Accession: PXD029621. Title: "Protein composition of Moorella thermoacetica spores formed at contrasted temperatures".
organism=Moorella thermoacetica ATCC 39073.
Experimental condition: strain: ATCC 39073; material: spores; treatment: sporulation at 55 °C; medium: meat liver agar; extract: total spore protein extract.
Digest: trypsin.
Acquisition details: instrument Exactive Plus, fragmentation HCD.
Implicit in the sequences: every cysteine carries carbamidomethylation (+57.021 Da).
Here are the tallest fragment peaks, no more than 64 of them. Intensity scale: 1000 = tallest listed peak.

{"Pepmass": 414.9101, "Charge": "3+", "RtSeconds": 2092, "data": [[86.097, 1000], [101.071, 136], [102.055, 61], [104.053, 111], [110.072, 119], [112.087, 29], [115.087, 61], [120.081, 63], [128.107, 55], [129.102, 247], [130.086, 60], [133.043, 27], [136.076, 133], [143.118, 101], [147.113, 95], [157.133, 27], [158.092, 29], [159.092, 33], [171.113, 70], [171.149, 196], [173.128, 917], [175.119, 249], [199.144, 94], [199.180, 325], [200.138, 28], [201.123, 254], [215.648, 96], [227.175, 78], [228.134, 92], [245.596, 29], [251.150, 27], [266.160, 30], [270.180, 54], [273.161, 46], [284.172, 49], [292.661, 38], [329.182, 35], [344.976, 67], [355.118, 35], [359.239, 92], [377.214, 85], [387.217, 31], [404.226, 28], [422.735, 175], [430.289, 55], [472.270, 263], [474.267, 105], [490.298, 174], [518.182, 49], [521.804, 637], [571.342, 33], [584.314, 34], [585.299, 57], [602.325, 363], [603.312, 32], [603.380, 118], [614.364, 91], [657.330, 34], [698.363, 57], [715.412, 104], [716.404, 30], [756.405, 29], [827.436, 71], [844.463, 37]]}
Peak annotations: [(175.119, "y1 +R"), (430.289, "y3 +RV"), (215.648, "y3++"), (273.161, "y4++ +D"), (387.217, "y6++ +VE"), (844.463, "y7 +A"), (422.735, "y7++"), (472.270, "y8++ +V"), (521.804, "y9++ +V"), (571.342, "y10++ +V"), (201.123, "b2 +TV"), (158.092, "y1-NH3"), (657.330, "y5-NH3"), (756.405, "y6-NH3"), (827.436, "y7-NH3"), (173.128, "a2"), (270.180, "int. VVA"), (102.055, "imm. E"), (112.087, "imm. R-NH3")]
Likeliest peptide: TVVVAVEDRVR
Est. probability: 99%
Molecular formula: C53H95N17O17 | Mass error: -0.6 ppm | Share of listed intensity explained: 39% | Bond coverage: 8 of 10 | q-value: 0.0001 | Protein match: Small ribosomal subunit protein uS17 (rpsQ, Q2RFQ6) | Position in protein: 21-31 | Residues the ladder does not order: V6-E7, R9-V10
Further peaks fit a co-eluting peptide: GGIILTTR, charge 2, m/z 415.76; its peaks: b3 228.134, y3 377.214, y4 490.298, y5 603.380